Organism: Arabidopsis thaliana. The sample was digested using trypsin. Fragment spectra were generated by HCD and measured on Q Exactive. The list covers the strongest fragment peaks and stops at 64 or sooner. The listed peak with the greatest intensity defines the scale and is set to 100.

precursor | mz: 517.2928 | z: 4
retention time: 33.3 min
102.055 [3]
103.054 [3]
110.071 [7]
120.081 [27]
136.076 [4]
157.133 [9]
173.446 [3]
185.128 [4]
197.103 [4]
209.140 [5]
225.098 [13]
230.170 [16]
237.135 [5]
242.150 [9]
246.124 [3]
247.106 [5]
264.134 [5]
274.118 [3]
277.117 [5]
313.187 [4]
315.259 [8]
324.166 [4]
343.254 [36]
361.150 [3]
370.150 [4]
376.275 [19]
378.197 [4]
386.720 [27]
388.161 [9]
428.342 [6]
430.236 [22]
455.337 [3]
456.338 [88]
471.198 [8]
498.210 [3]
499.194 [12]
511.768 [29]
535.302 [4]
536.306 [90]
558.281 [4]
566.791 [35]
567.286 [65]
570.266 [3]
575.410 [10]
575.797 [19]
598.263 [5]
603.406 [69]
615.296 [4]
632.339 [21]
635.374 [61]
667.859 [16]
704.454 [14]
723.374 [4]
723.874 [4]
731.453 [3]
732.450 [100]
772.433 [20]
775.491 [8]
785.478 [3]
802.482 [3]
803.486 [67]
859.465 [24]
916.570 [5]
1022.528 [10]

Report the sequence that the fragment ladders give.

From precursor m/z 517.2928 and charge 4+, the neutral mass comes to 2065.142 Da.

y-ion ladder, read starting at the C-terminus, from H2O plus a proton (19.018):
y1 376.275: +357.257 = K(+229.16)
y2 536.306: +160.031 = C(+57.02)
y3 635.374: +99.068 = V
y4 772.433: +137.059 = H
y5 859.465: +87.032 = S
y6 1022.528: +163.063 = Y
Delta mass, final y ion to intact peptide (MH+): 1043.62 = a stretch that the mass alone does not identify

Here is the b series, read from the N-terminus and starting from a proton (1.007):
b1 343.254: +342.247 = L/I with the terminal +229.16
b2 456.338: +113.084 = L/I
b3 603.406: +147.068 = F
b4 732.450: +129.044 = E
b5 803.486: +71.036 = A
b6 916.570: +113.084 = L/I

Between the cleavages of b 916.570 and y 1022.528, by the precursor mass: 128.06 = Q

Matched peptide: [TMT6plex]-LLFEALQYSHVC[Carbamidomethyl]K[TMT6plex]. Calculated mass: 2065.144 Da. These steps cannot tell L from I.

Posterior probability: 99%
Fragment matches: 102.055 [E immonium]; 110.071 [H immonium]; 120.081 [F immonium]; 136.076 [Y immonium]; 157.133 [internal-AL-CO]; 185.128 [internal-AL]; 197.103 [internal-SH-CO]; 209.140 [internal-HV-CO]; 225.098 [internal-SH]; 230.170 [intact tag]; 237.135 [internal-HV]; 242.150 [internal-LQ]; 277.117 [internal-FE]; 313.187 [internal-ALQ]; 315.259 [a1]; 324.166 [internal-SHV]; 343.254 [b1]; 370.150 [internal-YSH-H2O]; 376.275 [y1]; 386.720 [y4++]; 388.161 [internal-YSH]; 428.342 [a2]; 430.236 [y5++]; 456.338 [b2]; 511.768 [y6++]; 536.306 [y2]; 566.791 [y7-H2O++]; 567.286 [y7-NH3++]; 575.410 [a3]; 575.797 [y7++]; 603.406 [b3]; 632.339 [y8++]; 635.374 [y3]; 667.859 [y9++]; 704.454 [a4]; 723.374 [y10-H2O++]; 723.874 [y10-H2O++ isotope]; 732.450 [b4]; 772.433 [y4]; 775.491 [a5]; 785.478 [b5-H2O]; 803.486 [b5]; 859.465 [y5]; 916.570 [b6]; 1022.528 [y6]